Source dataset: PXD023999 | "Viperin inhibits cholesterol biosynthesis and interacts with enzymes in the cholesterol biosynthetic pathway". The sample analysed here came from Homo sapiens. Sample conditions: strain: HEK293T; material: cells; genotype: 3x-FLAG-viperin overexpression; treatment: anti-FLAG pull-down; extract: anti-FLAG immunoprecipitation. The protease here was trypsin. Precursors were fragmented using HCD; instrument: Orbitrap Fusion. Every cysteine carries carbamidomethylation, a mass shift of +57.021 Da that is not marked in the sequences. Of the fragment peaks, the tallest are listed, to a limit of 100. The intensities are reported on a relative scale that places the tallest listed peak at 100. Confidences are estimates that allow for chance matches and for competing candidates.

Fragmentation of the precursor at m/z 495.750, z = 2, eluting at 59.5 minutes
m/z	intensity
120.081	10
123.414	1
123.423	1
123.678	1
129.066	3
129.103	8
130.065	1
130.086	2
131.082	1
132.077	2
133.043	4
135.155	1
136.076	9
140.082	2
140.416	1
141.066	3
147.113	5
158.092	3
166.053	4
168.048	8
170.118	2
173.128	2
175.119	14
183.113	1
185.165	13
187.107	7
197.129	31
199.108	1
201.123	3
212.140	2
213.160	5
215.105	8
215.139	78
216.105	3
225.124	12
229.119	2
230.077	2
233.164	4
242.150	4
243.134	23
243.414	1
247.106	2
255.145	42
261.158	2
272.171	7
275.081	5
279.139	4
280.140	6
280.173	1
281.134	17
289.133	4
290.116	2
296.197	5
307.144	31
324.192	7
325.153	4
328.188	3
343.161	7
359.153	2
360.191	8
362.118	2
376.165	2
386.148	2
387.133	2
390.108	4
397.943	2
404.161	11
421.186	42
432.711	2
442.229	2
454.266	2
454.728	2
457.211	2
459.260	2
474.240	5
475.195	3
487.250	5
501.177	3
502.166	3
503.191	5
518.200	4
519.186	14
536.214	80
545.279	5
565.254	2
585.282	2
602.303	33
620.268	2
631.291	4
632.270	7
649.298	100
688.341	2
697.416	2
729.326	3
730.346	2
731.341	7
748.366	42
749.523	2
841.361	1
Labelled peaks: y1 (147.113); y2 (307.144); y3 (421.186); y4 (536.214); y5 (649.298); y5^2 (325.153); y6 (748.366); b2 (243.134); y1-H2O (129.103); y1-NH3 (130.086); y2-H2O (289.133); y2-NH3 (290.116); y3-NH3 (404.161); y4-H2O (518.200); y4-NH3 (519.186); y5-H2O (631.291); y5-NH3 (632.270); y6-NH3 (731.341); b2-H2O (225.124); b3-H2O (324.192); a2 (215.139); int LV-CO (185.165); int LD-CO (201.123); int LV (213.160); int LD (229.119); int DN (230.077); int NC (275.081); int VLD (328.188); int LDN (343.161); int DNC (390.108); int VLDN (442.229); int LDNC (503.191); C(cam) immonium (133.043)
Best candidate: ELVLDNCK
How sure: 99%
Modifications: only the fixed ones; Elemental formula: C41H71N11O15S; Calculated monoisotopic mass: 989.4852 Da; Residues whose order the peaks leave open: E1-L2
Likely interfering peptide: GALFGANANR, charge 2, m/z 495.76; its peaks: b2 (129.066); y1 (175.119); b3 (242.150); y4 (474.240); y5 (545.279); y6 (602.303)